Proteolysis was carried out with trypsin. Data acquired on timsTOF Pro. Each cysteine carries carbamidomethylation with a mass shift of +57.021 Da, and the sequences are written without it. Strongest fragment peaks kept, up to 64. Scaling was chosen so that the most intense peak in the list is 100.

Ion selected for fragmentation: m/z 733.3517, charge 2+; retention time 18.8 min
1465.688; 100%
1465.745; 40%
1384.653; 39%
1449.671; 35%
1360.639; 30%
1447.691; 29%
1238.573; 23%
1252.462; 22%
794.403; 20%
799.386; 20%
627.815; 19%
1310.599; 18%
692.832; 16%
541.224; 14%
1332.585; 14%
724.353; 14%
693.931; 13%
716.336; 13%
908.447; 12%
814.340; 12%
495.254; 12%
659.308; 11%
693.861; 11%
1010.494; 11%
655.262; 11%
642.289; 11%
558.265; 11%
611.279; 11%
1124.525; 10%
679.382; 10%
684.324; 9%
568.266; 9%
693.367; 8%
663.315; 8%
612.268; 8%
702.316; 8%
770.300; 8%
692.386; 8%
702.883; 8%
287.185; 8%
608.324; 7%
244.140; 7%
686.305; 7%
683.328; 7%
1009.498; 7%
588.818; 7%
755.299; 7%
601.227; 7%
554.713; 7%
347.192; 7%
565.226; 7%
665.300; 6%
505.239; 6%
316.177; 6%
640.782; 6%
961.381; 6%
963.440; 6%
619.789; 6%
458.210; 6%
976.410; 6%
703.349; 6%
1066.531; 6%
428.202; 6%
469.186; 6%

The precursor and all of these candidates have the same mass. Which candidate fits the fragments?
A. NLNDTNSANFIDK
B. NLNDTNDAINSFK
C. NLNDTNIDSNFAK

NLNDTNDAINSFK, option B. Matched b and y ion counts: 6 for A, 8 for B and 6 for C.

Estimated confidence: high
Fragment assignments:
- y4, 495.254
- y6, 679.382
- y7, 794.403
- y8, 908.447
- y9, 1009.498
- y10, 1124.525
- y11, 1238.573
- y11 2+, 619.789
- y11-NH3 2+, 611.279
- b5-NH3, 541.224
- b6-NH3, 655.262
- b7-NH3, 770.300
- p-H2O 2+, 724.353
- p, 1465.688